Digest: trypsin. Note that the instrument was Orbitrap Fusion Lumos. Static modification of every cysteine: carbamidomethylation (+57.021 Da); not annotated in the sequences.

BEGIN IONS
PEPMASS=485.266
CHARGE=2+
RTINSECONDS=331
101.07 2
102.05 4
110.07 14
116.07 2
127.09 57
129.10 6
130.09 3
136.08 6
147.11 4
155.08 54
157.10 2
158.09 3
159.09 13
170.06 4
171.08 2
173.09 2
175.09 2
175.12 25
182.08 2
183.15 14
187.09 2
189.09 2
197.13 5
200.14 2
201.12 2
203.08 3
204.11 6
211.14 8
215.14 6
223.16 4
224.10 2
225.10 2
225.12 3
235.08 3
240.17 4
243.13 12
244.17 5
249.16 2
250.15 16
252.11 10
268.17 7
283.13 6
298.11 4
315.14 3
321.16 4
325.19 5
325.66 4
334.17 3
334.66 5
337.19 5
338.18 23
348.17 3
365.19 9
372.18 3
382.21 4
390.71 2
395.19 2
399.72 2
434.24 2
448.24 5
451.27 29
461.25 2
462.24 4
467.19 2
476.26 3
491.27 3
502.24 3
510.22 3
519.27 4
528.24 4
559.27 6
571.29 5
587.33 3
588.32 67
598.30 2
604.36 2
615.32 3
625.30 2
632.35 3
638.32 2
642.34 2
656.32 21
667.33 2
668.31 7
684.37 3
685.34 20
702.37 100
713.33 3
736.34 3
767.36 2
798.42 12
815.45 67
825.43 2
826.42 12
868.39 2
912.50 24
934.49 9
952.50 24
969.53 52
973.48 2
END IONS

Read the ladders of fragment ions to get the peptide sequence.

The 2+ precursor at m/z 485.266 corresponds to a neutral mass of 968.517 Da.

y series (read from the C-terminus; start 19.018, water plus a proton):
y1 175.12: +156.10 = R
y2 338.18: +163.06 = Y
y3 451.27: +113.09 = L/I
y4 588.32: +137.05 = H
y5 702.37: +114.05 = N
y6 815.45: +113.08 = L/I
y7 912.50: +97.05 = P
Last y ion to MH+: 57.02 = G

Start at 1.007 (a proton) and follow the b series from the N-terminus:
b2 155.08: +154.07 = a gap that could be G + P
b3 268.17: +113.09 = L/I
b4 382.21: +114.04 = N
b5 519.27: +137.06 = H
b6 632.35: +113.08 = L/I
MH+ - H2O - last b ion: 319.16 = a gap that could be R + Y

The assignment is GPLNHLYR, and calculation gives its mass as 968.519 Da. Telling L from I takes more than these masses.

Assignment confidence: firm
Fragment assignments:
110.07  immonium H
127.09  a2
136.08  immonium Y
155.08  b2
158.09  y1-17
175.12  y1
183.15  PL-28 internal
211.14  PL internal
240.17  a3
252.11  NH internal
268.17  b3
321.16  y2-17
325.19  PLN internal
338.18  y2
365.19  LNH internal
382.21  b4
399.72  y6-17^2
434.24  y3-17
448.24  y7-17^2
451.27  y3
476.26  precursor-18^2
491.27  a5
502.24  b5-17
519.27  b5
571.29  y4-17
588.32  y4
604.36  a6
615.32  b6-17
632.35  b6
685.34  y5-17
702.37  y5
798.42  y6-17
815.45  y6
912.50  y7
969.53  precursor